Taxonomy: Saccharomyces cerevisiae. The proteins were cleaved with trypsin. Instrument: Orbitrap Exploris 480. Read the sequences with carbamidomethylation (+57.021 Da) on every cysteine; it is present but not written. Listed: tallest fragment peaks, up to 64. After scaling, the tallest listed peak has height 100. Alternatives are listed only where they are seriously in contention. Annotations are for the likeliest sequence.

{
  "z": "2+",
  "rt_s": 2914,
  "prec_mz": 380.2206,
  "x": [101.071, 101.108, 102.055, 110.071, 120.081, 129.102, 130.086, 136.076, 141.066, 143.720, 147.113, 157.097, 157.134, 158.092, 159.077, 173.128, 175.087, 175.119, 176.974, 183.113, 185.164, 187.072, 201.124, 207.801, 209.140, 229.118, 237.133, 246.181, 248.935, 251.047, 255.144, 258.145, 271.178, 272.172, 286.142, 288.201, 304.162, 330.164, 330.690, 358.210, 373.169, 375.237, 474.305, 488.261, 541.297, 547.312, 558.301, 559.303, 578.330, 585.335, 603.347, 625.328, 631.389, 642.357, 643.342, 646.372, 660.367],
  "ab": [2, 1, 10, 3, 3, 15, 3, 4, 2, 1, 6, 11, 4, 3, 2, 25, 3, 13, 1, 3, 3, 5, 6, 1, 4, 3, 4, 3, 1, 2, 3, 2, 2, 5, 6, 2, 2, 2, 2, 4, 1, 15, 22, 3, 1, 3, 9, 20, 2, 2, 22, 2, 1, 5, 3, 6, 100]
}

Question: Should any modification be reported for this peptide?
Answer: The answer is no.

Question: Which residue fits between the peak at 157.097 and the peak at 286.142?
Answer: Difference 129.045, in line with glutamate (E) (residue mass 129.043).

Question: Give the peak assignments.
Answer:
mz,ion
102.055,imm E
129.102,a2
157.097,b2
158.092,y1-NH3
159.077,internal-GE-CO
173.128,internal-SI-CO
175.119,y1
183.113,internal-SI-H2O
187.072,internal-GE
201.124,internal-SI
229.118,internal-EV
258.145,a3
271.178,y2-NH3
286.142,b3
288.201,y2
330.690,y6²⁺
358.210,y3-NH3
375.237,y3
474.305,y4
585.335,b6
603.347,y5
642.357,y6-H2O
643.342,y6-NH3
660.367,y6

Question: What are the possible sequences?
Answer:
#1 VGEVSIR (0.99)

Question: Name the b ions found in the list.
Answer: b2, b3 and b6.

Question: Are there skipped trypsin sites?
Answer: None were missed.